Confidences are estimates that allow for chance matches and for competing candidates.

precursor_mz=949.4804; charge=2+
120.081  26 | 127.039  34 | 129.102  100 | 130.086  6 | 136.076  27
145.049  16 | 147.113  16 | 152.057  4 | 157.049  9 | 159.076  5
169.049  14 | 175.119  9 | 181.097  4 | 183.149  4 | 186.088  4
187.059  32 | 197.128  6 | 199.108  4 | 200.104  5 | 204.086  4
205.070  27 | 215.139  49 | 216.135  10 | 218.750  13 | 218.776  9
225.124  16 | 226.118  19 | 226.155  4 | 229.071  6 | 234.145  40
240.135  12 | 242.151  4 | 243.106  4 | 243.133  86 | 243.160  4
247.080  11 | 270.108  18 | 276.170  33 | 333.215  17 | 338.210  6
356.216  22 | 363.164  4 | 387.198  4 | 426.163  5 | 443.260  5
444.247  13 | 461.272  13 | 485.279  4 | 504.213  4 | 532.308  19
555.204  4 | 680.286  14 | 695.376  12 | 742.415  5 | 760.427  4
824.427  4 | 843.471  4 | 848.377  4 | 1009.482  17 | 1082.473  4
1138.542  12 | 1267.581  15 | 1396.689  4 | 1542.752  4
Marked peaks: 147.113 (y(1) +K); 234.145 (y(2) +S); 333.215 (y(3) +V); 461.272 (y(4) +Q); 532.308 (y(5) +A); 695.376 (y(6) +Y); 824.427 (y(7) +E); 1009.482 (y(9) +GQ); 1138.542 (y(10) +E); 1267.581 (y(11) +E); 1542.752 (y(13) +FK); 243.133 (b(2) +EL); 356.216 (b(3) +I); 760.427 (b(6) +FKE); 129.102 (y(1)-H2O); 130.086 (y(1)-NH3); 216.135 (y(2)-H2O); 443.260 (y(4)-H2O); 444.247 (y(4)-NH3); 225.124 (b(2)-H2O); 338.210 (b(3)-H2O); 485.279 (b(4)-H2O); 742.415 (b(6)-H2O); 215.139 (a(2)); 186.088 (internal GQ); 200.104 (internal AQ); 276.170 (internal FK); 363.164 (internal YAQ); 120.081 (immonium F); 136.076 (immonium Y)
Proposed sequence: ELIFKEEGQEYAQVSK - 99%
Modifications: none
Formula: C85H132N20O29
Precursor error: -0.3 ppm
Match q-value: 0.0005
Measured neutral mass: 1896.946 Da

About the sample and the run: The peptides come from proteins digested with trypsin. Instrument used: Q Exactive. Fragmentation used: HCD.